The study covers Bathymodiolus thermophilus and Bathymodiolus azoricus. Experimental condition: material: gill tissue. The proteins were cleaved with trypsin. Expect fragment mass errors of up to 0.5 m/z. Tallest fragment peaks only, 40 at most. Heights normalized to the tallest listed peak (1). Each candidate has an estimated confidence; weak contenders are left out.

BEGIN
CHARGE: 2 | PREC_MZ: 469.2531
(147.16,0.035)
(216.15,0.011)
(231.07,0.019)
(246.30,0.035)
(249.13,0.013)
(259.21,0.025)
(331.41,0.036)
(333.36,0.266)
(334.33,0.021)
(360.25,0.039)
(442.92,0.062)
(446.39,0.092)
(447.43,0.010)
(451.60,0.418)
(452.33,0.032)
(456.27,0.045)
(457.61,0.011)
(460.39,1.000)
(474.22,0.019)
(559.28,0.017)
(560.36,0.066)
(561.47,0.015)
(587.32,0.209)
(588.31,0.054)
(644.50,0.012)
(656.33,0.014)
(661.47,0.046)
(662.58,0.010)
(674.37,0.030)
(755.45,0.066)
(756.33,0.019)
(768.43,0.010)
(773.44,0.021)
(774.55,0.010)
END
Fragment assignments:
147.16	y1
246.30	y2
333.36	y3
446.39	y4
560.36	y5
661.47	y6
331.41	y6++
259.21	b2-H2O
360.25	b3-H2O
587.32	b5-H2O
674.37	b6-H2O
773.44	b7-H2O
460.39	parent-H2O++
447.43	y4 13C
561.47	y5 13C
662.58	y6 13C
774.55	b7-H2O 13C
Assignment: EFTNLSVK (prob. 99%)
Modified residues: none
Theoretical neutral mass: 936.4916 Da
Cleavages seen: 6 of 7
Order not fixed by the main ion series: E1-F2